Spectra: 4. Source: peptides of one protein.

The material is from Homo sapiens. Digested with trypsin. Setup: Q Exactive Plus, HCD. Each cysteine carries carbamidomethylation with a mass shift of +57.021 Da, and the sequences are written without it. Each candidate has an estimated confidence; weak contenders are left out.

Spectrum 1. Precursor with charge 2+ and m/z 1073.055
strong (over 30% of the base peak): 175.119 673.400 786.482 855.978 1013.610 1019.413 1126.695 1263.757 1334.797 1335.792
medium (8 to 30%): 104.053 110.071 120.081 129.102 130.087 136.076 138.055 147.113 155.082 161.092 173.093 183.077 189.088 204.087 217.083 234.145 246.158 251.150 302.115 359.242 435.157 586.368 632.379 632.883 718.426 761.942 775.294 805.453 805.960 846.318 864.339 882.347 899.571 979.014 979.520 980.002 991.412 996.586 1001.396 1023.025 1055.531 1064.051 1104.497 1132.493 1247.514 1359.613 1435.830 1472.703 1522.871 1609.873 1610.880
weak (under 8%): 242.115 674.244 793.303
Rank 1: TSMDTSSTAHLNLISNLLAR
Confidence in the match: high, 99%
Annotated peaks: 104.05 immonium M; 110.07 immonium H; 155.08 int(TA-H2O); 161.09 a2; 173.09 int(TA); 175.12 y1; 189.09 b2; 217.08 int(DT); 246.16 y2; 251.15 int(HL); 302.12 b3-H2O; 359.24 y3; 435.16 b4; 586.37 y5; 632.38 y11++; 632.88 y11++ iso1; 673.40 y6; 718.43 y13++; 761.94 y14++; 786.48 y7; 793.30 b8-H2O; 805.45 y15++; 805.96 y15++ iso1; 855.98 y16++; 864.34 b9-H2O; 882.35 b9; 899.57 y8; 979.01 y18++; 979.52 y18++ iso1; 991.41 a10; 996.59 y9-NH3; 1001.40 b10-H2O; 1013.61 y9; 1019.41 b10; 1064.05 parent-H2O++; 1104.50 a11; 1126.70 y10; 1132.49 b11; 1263.76 y11; 1334.80 y12; 1335.79 y12 iso1; 1359.61 b13; 1435.83 y13; 1472.70 b14; 1522.87 y14

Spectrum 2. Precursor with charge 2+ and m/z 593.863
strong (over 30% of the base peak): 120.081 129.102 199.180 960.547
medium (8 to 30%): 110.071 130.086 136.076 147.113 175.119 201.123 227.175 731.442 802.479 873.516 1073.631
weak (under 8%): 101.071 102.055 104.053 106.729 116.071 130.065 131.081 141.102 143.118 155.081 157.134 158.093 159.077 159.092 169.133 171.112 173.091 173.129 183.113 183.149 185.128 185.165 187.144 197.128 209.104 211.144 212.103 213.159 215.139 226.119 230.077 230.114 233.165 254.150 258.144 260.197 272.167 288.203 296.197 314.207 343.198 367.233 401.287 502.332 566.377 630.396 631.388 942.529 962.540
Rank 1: ILSAATQTLLR
Confidence in the match: high, 99%
Annotated peaks: 101.07 immonium Q; 131.08 int(SA-CO); 155.08 int(AT-H2O); 158.09 y1-NH3; 159.08 int(SA); 173.09 int(AT); 173.13 int(LS-CO); 175.12 y1; 183.11 int(LS-H2O); 187.14 int(TL-CO); 197.13 int(TL-H2O); 199.18 a2; 201.12 int(LS); 212.10 int(TQ-H2O); 215.14 int(TL); 227.18 b2; 230.11 int(TQ); 288.20 y2; 296.20 b3-H2O; 314.21 b3; 343.20 int(QTL); 367.23 b4-H2O; 401.29 y3; 502.33 y4; 630.40 y5; 731.44 y6; 802.48 y7; 873.52 y8; 942.53 y9-H2O; 960.55 y9; 1073.63 y10

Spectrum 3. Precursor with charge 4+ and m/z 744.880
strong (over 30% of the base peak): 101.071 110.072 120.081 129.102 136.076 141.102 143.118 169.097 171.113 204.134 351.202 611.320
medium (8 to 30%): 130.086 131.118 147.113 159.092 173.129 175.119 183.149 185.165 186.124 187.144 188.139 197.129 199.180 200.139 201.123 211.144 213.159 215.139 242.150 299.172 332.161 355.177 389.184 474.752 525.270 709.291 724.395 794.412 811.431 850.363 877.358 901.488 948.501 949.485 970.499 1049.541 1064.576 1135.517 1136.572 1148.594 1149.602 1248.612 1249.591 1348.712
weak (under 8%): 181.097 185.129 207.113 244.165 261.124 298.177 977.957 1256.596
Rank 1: GLQPAYGYGMHPAWVSLVTHSLPYFGK
Confidence in the match: high, 99%
Annotated peaks: 101.07 immonium Q; 110.07 immonium H; 120.08 immonium F; 129.10 y1-H2O; 130.09 y1-NH3; 136.08 immonium Y; 141.10 int(PA-CO); 143.12 a2; 147.11 y1; 159.09 immonium W; 169.10 int(PA); 171.11 b2; 173.13 int(SL-CO); 183.15 int(LP-CO); 185.17 int(LV-CO); 186.12 y2-H2O; 201.12 int(SL); 204.13 y2; 211.14 int(LP); 213.16 int(LV); 242.15 int(LQ); 261.12 int(PY); 298.18 int(SLP); 299.17 b3; 332.16 int(PAY); 351.20 y3; 355.18 int(PAW); 389.18 int(PAYG); 474.75 y8++; 525.27 y9++; 611.32 y5; 724.40 y6; 794.41 y7-NH3; 811.43 y7; 901.49 y16++; 948.50 y8; 1049.54 y9; 1136.57 y20-H2O++; 1148.59 y10; 1149.60 y10 iso1; 1348.71 y12

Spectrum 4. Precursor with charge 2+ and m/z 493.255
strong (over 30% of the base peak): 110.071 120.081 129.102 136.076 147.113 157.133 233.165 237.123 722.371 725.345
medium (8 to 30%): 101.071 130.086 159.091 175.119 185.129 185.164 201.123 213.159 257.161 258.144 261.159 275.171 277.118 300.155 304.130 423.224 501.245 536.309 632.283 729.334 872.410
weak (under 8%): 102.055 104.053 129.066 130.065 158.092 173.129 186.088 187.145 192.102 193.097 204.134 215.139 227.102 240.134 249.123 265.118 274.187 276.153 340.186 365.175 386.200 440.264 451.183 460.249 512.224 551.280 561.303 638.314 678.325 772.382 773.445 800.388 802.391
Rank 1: LFSSFEQK
Confidence in the match: high, 99%
Annotated peaks: 101.07 immonium Q; 102.06 immonium E; 120.08 immonium F; 129.10 y1-H2O; 130.09 y1-NH3; 147.11 y1; 233.17 a2; 257.16 y2-H2O; 258.14 y2-NH3; 261.16 b2; 275.17 y2; 386.20 y3-H2O; 451.18 int(SSFE); 551.28 y4; 638.31 y5; 725.35 y6; 872.41 y7

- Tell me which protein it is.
  Protein DOP1B (DOP1B, Q9Y3R5).